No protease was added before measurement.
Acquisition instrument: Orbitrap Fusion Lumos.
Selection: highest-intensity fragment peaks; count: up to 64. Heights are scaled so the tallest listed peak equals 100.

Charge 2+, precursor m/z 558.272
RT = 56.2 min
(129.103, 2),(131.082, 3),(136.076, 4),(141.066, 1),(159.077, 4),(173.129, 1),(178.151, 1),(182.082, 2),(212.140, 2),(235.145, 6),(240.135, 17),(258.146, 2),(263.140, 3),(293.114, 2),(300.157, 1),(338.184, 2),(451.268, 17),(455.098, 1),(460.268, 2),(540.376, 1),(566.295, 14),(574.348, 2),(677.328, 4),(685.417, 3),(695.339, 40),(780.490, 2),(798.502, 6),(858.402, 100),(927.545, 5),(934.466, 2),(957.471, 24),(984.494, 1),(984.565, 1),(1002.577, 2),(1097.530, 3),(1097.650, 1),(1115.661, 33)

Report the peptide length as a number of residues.
Its length is 9 residues.

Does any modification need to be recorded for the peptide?
No modification to report.

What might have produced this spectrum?
GTVYEDLRY [near certain]

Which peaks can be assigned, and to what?
131.082 → a2+
136.076 → Y immonium
141.066 → b2-H2O+
159.077 → b2+
182.082 → y1+
235.145 → VY-CO internal
240.135 → b3-H2O+
258.146 → b3+
263.140 → VY internal
293.114 → YE internal
338.184 → y2+
451.268 → y3+
566.295 → y4+
677.328 → y5-H2O+
695.339 → y5+
858.402 → y6+
934.466 → b8+
957.471 → y7+

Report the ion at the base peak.
The ion y6+ gives the peak at m/z 858.402; it corresponds to the last 6 residues (YEDLRY), charge 1+.

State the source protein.
Ubiquitin-conjugating enzyme E2 C (UBE2C, O00762), residues 71 to 79.